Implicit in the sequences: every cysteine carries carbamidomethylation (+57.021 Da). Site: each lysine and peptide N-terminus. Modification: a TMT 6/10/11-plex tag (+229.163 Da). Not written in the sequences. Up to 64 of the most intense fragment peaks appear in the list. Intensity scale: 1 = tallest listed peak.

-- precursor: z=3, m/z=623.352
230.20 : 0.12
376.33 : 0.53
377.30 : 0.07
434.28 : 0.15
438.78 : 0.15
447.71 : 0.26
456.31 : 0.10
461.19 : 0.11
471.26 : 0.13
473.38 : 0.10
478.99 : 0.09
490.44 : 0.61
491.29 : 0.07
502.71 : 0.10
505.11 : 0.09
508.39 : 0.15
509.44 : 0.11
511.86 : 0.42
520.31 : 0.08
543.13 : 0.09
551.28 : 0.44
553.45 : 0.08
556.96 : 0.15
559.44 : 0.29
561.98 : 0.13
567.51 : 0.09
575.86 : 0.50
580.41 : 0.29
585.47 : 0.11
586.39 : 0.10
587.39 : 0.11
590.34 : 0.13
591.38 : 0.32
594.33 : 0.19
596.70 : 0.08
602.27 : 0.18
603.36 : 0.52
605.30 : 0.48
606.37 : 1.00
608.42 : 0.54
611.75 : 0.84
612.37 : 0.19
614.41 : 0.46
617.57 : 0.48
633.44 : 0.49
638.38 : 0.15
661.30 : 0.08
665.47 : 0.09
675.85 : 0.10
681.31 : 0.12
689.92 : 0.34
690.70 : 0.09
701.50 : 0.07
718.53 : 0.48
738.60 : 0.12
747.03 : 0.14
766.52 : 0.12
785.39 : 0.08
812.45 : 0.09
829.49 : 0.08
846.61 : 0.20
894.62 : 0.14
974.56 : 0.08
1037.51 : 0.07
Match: LQHGTQQQDLNK, 0.99
Theoretical neutral mass: 1867.0318 Da | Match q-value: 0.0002 | From protein: Telomeric repeat-binding factor 1 (TERF1, P54274) | Measured neutral mass: 1867.034 Da | Order not shown by the fragments: L1-Q2
Fragment ions:
| m/z | ion |
|---|---|
| 376.33 | y1+ |
| 377.30 | y1+ isotope |
| 438.78 | b6-H2O++ |
| 447.71 | b6++ |
| 471.26 | b2+ |
| 473.38 | y2-NH3+ |
| 478.99 | y6-H2O++ |
| 490.44 | y2+ |
| 491.29 | y2+ isotope |
| 511.86 | b7++ |
| 575.86 | b8++ |
| 580.41 | a3+ |
| 585.47 | y3-H2O+ |
| 590.34 | b3-H2O+ |
| 591.38 | b3-NH3+ |
| 602.27 | y8++ |
| 603.36 | y3+ |
| 608.42 | b3+ |
| 617.57 | prec-H2O+++ |
| 633.44 | b9++ |
| 665.47 | b4+ |
| 689.92 | b10++ |
| 701.50 | y4-NH3+ |
| 718.53 | y4+ |
| 747.03 | b11++ |
| 766.52 | b5+ |
| 829.49 | y5-NH3+ |
| 846.61 | y5+ |
| 894.62 | b6+ |
| 974.56 | y6+ |

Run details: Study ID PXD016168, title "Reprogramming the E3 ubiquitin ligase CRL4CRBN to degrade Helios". Source organism: Homo sapiens. The sample: run type: fraction series; strain: Jurkat; material: cells; health: T-cell acute lymphoblastic leukemia cell line; time: 4 hours; tmt channels: vehicle (DMSO) x3, ALV1 1 µM, ALV2 1 µM; fraction: 20. Proteolytic enzyme: trypsin. For these measurements the instrument was Orbitrap Fusion Lumos and fragmentation was done by CID. Fragment masses are of low resolution, good to about 0.5 m/z.